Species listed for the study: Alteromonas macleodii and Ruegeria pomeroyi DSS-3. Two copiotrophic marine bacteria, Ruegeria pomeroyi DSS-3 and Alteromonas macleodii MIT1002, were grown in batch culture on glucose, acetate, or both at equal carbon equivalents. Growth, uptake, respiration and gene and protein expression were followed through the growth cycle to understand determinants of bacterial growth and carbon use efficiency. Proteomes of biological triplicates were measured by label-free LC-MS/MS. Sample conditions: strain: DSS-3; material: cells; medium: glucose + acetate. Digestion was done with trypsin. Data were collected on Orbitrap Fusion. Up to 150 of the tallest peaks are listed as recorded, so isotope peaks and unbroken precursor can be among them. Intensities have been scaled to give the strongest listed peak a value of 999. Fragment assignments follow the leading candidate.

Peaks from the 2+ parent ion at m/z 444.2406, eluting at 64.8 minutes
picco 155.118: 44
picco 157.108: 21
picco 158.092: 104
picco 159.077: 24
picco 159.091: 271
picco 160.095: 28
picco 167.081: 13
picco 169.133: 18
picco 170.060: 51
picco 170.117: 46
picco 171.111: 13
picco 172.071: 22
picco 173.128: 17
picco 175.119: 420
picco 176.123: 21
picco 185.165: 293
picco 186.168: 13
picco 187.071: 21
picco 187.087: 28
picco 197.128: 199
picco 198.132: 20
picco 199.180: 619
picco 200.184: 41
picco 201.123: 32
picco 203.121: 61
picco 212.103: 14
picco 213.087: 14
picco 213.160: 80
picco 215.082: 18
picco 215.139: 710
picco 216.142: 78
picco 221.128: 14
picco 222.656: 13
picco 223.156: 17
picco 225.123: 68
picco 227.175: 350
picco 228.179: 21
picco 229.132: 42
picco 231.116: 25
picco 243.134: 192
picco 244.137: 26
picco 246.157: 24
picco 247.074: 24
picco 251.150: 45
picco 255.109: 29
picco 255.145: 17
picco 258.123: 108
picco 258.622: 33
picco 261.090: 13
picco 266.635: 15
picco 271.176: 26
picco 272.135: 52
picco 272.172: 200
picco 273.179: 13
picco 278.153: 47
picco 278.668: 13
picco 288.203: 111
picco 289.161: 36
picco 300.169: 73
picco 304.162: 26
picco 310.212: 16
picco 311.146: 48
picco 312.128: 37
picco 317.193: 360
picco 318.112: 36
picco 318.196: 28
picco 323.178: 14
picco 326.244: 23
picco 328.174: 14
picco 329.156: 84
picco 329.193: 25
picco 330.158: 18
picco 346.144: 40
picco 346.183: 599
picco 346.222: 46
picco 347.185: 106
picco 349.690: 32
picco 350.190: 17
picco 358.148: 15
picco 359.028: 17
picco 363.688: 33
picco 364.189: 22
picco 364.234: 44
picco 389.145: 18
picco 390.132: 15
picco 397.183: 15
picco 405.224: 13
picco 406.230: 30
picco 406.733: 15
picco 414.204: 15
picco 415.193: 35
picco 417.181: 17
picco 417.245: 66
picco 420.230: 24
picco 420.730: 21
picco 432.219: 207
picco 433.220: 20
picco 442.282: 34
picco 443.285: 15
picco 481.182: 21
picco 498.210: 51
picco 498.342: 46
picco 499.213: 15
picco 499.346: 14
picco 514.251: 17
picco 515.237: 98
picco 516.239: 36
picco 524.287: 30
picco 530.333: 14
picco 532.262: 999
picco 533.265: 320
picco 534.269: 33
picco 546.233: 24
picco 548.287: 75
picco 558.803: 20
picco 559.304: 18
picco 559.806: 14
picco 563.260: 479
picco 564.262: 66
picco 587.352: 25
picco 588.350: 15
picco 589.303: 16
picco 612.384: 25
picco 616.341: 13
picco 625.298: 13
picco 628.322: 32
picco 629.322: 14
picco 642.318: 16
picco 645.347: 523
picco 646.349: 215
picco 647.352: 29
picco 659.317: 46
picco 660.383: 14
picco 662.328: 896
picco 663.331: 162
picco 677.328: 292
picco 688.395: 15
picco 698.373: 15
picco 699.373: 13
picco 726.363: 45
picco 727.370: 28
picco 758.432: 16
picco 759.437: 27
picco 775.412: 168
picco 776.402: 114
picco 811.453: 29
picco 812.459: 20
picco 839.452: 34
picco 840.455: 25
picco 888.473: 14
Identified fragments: 157.11 -> y1-H2O | 158.09 -> y1-NH3 | 159.09 -> Imm-W | 160.10 -> Imm-W M+1 | 172.07 -> internal-GN | 175.12 -> y1 | 176.12 -> y1 M+1 | 215.14 -> a2 | 216.14 -> a2 M+1 | 225.12 -> b2-H2O | 243.13 -> b2 | 244.14 -> b2 M+1 | 258.12 -> y4-NH3^2 | 258.62 -> y4-NH3^2 M+1 | 266.64 -> y4^2 | 272.14 -> y2-NH3 | 289.16 -> y2 | 300.17 -> internal-IW | 323.18 -> y5^2 | 328.17 -> y3-H2O | 329.16 -> y3-NH3 | 330.16 -> y3-NH3 M+1 | 346.18 -> y3 | 347.19 -> y3 M+1 | 358.15 -> internal-WGN | 514.25 -> y4-H2O | 515.24 -> y4-NH3 | 516.24 -> y4-NH3 M+1 | 524.29 -> b4-H2O | 532.26 -> y4 | 533.27 -> y4 M+1 | 534.27 -> y4 M+2 | 628.32 -> y5-NH3 | 629.32 -> y5-NH3 M+1 | 645.35 -> y5 | 646.35 -> y5 M+1 | 647.35 -> y5 M+2 | 758.43 -> y6
First choice: EIIWGNR
P(correct): 0.99
Also possible: none found
Modifications: none
Elemental formula: C40H62N12O11
Error: +0.6 ppm
Intensity explained: 44%
Measured neutral mass: 886.467 Da
Order taken from the database: none
Another precursor seems to contribute: LLVMDAAR, 2+, precursor 444.75. Ions: 227.18 -> b2 | 246.16 -> y2 | 317.19 -> y3 | 326.24 -> b3 | 432.22 -> y4 | 563.26 -> y5 | 662.33 -> y6 | 775.41 -> y7